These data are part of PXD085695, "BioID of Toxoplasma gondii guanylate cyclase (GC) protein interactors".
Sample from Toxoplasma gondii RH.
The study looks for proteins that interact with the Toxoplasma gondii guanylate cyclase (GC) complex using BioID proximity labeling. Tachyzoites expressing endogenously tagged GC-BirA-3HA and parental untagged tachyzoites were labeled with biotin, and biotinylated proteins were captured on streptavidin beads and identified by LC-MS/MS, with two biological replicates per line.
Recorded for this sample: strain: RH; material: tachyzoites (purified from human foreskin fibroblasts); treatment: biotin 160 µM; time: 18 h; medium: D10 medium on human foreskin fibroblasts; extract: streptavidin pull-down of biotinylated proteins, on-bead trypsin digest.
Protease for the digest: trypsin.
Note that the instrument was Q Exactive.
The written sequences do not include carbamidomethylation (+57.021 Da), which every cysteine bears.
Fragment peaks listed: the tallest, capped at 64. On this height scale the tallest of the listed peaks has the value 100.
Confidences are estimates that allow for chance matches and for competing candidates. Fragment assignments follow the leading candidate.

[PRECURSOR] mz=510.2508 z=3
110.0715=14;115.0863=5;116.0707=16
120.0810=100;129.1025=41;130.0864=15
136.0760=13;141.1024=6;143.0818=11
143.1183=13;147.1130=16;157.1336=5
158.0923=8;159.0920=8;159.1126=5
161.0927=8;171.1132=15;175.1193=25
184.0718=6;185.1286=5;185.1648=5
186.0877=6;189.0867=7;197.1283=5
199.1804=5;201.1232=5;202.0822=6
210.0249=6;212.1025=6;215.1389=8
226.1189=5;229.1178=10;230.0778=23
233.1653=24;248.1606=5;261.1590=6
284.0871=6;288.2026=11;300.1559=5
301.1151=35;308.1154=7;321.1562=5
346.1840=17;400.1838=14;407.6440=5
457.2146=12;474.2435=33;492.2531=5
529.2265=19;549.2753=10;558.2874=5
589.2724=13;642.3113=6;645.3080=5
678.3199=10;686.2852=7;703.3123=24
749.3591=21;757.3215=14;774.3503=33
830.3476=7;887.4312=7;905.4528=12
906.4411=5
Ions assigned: 175.1193: y1 +R | 346.1840: y3 +GN | 474.2435: y4 +Q | 589.2724: y5 +D | 703.3123: y6 +N | 774.3503: y7 +A | 887.4312: y8 +I | 230.0778: b2 +ND | 301.1151: b3 +A | 400.1838: b4 +V | 529.2265: b5 +E | 642.3113: b6 +I | 158.0923: y1-NH3 | 457.2146: y4-NH3 | 686.2852: y6-NH3 | 757.3215: y7-NH3 | 492.2531: y9-NH3 2+ | 284.0871: b3-NH3 | 202.0822: a2 | 300.1559: int AVE
Putative peptide: NDAVEIIANDQGNR
Est. probability: 99%
Chemical formula: C61H101N21O25 | Calculated mass: 1527.7277 Da | Error: +1.8 ppm | Cleavages seen: 11 of 13 | Order not fixed by the main ion series: N1-D2, G12-N13